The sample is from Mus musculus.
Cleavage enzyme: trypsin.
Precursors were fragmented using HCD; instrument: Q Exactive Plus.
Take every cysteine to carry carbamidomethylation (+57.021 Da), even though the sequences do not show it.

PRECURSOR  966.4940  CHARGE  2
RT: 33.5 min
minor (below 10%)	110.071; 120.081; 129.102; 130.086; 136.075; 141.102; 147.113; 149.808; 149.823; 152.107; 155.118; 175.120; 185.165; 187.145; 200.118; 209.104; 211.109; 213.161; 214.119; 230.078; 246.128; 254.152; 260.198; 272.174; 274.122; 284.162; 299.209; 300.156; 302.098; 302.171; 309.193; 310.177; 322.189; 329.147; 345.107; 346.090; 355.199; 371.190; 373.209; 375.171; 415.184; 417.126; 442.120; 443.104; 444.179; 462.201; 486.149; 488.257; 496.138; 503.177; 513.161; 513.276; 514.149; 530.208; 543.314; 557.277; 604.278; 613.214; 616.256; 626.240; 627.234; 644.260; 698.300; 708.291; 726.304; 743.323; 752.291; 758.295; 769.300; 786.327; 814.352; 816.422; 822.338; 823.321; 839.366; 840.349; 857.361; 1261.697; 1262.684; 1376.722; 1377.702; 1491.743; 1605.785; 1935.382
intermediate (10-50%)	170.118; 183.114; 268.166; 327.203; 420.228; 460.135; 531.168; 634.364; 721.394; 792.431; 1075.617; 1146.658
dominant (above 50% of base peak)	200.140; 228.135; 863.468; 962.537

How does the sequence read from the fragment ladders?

The precursor is at m/z 966.4940, its charge is 2+, and its neutral mass is 1930.973 Da.

The y ions, taken from the C-terminus, build up from water plus a proton (19.018):
y1 147.113: +128.095 = K
y2 260.198: +113.085 = L/I
y3 420.228: +160.030 = C(+57.02)
y 634.364: +214.136 = possibly L/I + T (order not shown)
y 721.394: +87.030 = S
y 792.431: +71.037 = A
y 863.468: +71.037 = A
y 962.537: +99.069 = V
y 1075.617: +113.080 = L/I
y 1146.658: +71.041 = A
y 1261.697: +115.039 = D
y 1376.722: +115.025 = D
y 1491.743: +115.021 = D
y 1605.785: +114.042 = N
Last y ion to MH+: 326.20 = a gap that this step does not resolve

b ladder, read from the N-terminal end, beginning with a proton (1.007):
b2 228.135: +227.128 = possibly A + R, or L/I + N, or Q + V (order not shown)
b3 327.203: +99.068 = V
b 786.327: +459.124 = a gap that this step does not resolve
b 857.361: +71.034 = A

What the steps support is (227.128 Da)VNDDDALVAAS(214.136 Da)CLK; they leave the rest open. Read L as L or I.

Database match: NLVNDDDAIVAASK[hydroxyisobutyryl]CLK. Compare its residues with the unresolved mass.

Gap 227.128 -> NL (227.127)
Gap 214.136 -> K[hydroxyisobutyryl] (214.132)
Peptide mass: 1930.967 Da (calculated).

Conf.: probable, 90%
Marked peaks:
mz,ion
129.102,y1-H2O
130.086,y1-NH3
147.113,y1
185.165,LV-CO internal
200.140,a2
211.109,b2-NH3
213.161,LV internal
214.119,VN internal
228.135,b2
230.078,ND internal
246.128,CL-CO internal
260.198,y2
274.122,CL internal
284.162,SK[hydroxyisobutyryl]-H2O internal
299.209,a3
300.156,DAI internal
302.098,DDA internal
302.171,SK[hydroxyisobutyryl] internal
309.193,b3-H2O
310.177,b3-NH3
327.203,b3
329.147,VND internal
345.107,NDD internal
346.090,DDD internal
355.199,ASK[hydroxyisobutyryl]-H2O internal
373.209,ASK[hydroxyisobutyryl] internal
375.171,K[hydroxyisobutyryl]C internal
415.184,DDAI internal
417.126,DDDA internal
420.228,y3
460.135,NDDD internal
462.201,SK[hydroxyisobutyryl]C internal
488.257,K[hydroxyisobutyryl]CL internal
634.364,y4
721.394,y5
769.300,b7-NH3
786.327,b7
792.431,y6
857.361,b8
863.468,y7
962.537,y8
1075.617,y9
1146.658,y10
1261.697,y11
1376.722,y12
1491.743,y13
1605.785,y14